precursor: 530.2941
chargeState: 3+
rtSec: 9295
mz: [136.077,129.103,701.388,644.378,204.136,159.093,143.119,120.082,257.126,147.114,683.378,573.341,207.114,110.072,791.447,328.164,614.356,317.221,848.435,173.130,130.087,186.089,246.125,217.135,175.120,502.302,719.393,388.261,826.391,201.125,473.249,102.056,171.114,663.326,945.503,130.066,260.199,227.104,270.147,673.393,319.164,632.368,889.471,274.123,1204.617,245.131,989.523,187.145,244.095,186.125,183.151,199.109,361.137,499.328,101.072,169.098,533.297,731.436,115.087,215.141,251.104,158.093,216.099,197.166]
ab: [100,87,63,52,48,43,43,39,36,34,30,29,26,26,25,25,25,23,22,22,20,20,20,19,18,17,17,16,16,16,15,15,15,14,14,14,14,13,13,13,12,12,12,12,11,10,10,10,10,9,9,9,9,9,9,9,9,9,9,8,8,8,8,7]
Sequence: KVLTGDSPFAANALGK
Confidence in the match: 0.99
Other candidates: n/a
Modifications: none; Monoisotopic mass: 1587.8621 Da; Error: -1.0 ppm; Share of listed intensity explained: 46%; Bonds covered: 11 of 15; Order taken from the database: K1-G5
Assigned peaks: 147.114 [y1] | 204.136 [y2] | 317.221 [y3] | 388.261 [y4] | 502.302 [y5] | 573.341 [y6] | 644.378 [y7] | 791.447 [y8] | 499.328 [b5] | 614.356 [b6] | 701.388 [b7] | 945.503 [b9] | 129.103 [y1-H2O] | 130.087 [y1-NH3] | 186.125 [y2-H2O] | 683.378 [b7-H2O] | 673.393 [a7] | 257.126 [AAN internal] | 328.164 [AANA internal] | 361.137 [TGDS internal] | 120.082 [immonium F]

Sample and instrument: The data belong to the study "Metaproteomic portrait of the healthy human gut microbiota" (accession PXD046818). Protease for the digest: trypsin. Instrument: orbitrap; fragmentation: HCD.